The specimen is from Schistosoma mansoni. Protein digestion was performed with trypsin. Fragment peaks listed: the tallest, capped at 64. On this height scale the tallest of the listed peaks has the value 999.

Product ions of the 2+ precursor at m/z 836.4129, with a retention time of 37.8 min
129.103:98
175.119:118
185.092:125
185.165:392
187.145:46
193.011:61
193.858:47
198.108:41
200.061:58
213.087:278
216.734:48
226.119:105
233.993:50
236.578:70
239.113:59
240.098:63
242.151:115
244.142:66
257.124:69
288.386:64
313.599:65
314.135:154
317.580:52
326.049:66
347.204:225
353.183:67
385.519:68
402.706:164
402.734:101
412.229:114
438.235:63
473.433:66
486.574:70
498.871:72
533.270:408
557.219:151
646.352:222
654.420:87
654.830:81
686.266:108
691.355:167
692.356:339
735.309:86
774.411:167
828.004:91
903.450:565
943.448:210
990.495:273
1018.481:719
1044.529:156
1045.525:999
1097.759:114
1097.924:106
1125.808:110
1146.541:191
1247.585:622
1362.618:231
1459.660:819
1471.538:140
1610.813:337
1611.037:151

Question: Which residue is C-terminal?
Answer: Arginine (R)

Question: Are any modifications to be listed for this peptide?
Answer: Modifications to report: none.

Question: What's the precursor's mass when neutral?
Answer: Mass (neutral) 1670.811 Da, computed as (m/z − 1.00728) × 2.

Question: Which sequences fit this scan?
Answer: {"VIPDTQDEQLGEATR": "very high"}

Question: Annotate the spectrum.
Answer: 175.119 [y1], 185.092 [PD-CO internal], 185.165 [a2], 213.087 [PD internal], 242.151 [QL internal], 314.135 [PDT internal], 347.204 [y3], 533.270 [y5], 557.219 [PDTQD internal], 646.352 [y6], 686.266 [PDTQDE internal], 774.411 [y7], 903.450 [y8], 1018.481 [y9], 1146.541 [y10], 1247.585 [y11], 1362.618 [y12], 1459.660 [y13]

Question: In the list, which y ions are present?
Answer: y1, y3, y5, y6, y7, y8, y9, y10, y11, y12 and y13.